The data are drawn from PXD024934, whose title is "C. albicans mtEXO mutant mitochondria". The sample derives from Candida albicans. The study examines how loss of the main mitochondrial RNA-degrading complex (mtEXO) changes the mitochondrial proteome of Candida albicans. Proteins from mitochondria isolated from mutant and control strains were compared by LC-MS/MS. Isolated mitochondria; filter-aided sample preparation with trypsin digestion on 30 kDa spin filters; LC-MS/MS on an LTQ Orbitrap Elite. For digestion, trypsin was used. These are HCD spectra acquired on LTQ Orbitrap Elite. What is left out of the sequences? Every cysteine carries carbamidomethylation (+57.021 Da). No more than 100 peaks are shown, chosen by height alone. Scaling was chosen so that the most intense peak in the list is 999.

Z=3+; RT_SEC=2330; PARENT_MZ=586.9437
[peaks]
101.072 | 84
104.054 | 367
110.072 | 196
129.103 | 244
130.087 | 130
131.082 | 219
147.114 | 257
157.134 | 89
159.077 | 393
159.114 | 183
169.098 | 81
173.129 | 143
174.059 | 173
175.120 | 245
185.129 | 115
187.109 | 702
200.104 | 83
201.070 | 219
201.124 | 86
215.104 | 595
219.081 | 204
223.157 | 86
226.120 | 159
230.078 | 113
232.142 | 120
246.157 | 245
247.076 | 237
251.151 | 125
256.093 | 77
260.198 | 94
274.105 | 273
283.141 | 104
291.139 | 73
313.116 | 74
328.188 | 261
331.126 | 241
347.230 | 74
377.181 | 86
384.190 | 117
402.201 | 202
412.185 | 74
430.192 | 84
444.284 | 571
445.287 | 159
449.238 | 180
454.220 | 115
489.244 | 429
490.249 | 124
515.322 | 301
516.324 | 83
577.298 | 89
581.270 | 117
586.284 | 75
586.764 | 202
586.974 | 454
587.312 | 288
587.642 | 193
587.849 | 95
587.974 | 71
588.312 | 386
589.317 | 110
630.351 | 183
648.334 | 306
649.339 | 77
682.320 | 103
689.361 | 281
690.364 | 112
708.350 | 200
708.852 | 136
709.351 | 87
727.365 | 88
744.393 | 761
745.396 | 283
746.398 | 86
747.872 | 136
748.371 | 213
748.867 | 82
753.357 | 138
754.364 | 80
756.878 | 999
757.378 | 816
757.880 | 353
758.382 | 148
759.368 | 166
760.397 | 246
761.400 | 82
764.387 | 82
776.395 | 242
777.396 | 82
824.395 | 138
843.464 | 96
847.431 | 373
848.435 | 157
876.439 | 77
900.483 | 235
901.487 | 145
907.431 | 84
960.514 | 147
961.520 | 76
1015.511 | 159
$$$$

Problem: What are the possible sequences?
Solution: MDPPRDDTAATVNEAR
Match confidence: 99%

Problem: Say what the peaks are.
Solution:
M immonium 104.054
y1 175.120
a2 219.081
y2 246.157
b2 247.076
y4 489.244
y4 isotope 490.249
precursor-NH3^3 581.270
internal PPRDDT 682.320
y6 689.361
y6 isotope 690.364
y13^2 708.350
y13^2 isotope 708.852
y13^2 2nd isotope 709.351
y14-H2O^2 747.872
y14-NH3^2 748.371
y14-NH3^2 isotope 748.867
y14^2 756.878
y14^2 isotope 757.378
y14^2 2nd isotope 757.880
y14^2 3rd isotope 758.382
y7 760.397
y7 isotope 761.400

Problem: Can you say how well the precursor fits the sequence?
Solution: The theoretical m/z is 586.9407, which gives an error of +5.1 ppm.

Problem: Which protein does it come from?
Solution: Plasma membrane ATPase 1 (PMA1, P28877), residues 510 to 525.

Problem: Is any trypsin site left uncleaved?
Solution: 1 found, after R5.